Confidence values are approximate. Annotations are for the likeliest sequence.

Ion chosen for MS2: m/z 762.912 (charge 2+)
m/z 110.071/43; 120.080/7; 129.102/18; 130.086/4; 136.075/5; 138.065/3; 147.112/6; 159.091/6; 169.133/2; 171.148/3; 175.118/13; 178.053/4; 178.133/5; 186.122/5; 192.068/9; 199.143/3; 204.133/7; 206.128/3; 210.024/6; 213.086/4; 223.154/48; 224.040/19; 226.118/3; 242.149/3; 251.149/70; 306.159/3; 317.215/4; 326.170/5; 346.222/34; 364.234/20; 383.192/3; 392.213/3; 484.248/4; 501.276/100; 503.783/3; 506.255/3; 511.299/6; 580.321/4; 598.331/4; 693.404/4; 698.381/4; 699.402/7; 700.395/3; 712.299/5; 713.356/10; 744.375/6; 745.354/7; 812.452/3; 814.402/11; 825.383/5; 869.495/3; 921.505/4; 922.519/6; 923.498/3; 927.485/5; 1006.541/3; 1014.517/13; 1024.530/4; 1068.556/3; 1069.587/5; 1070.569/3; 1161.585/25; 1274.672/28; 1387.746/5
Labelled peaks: [(110.071, "immonium H"), (120.080, "immonium F"), (175.118, "y1"), (213.086, "PD internal"), (223.154, "a2"), (226.118, "PQ internal"), (251.149, "b2"), (346.222, "b3-H2O"), (364.234, "b3"), (484.248, "y4-NH3"), (501.276, "y4"), (511.299, "b4"), (580.321, "b5-H2O"), (598.331, "b5"), (693.404, "b6-H2O"), (713.356, "y6"), (814.402, "y7"), (927.485, "y8"), (1006.541, "b9-H2O"), (1014.517, "y9"), (1161.585, "y10"), (1274.672, "y11"), (1387.746, "y12")]
Leading candidate: HLIFSITPDPQTR, probability 0.99
Mods: none
Molecular formula: C69H109N19O20
Cleavages seen: 9 of 12
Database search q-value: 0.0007
Order taken from the database: P8-D9, P10-T12

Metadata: Digestion was done with trypsin. Data were collected on Q Exactive HF.